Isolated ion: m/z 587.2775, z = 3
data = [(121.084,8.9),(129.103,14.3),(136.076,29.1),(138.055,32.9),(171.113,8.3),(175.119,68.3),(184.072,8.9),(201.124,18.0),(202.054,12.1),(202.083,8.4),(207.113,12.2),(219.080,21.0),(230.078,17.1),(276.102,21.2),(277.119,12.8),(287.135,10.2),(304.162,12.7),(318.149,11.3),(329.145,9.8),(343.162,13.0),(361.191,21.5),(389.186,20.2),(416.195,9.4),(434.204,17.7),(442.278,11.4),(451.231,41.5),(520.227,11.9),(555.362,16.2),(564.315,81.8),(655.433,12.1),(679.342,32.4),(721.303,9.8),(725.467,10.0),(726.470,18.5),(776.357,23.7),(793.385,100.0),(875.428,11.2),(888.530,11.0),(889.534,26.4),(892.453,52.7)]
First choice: no reliable match

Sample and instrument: Digestion enzyme: trypsin. Spectra were recorded on Q Exactive using HCD fragmentation.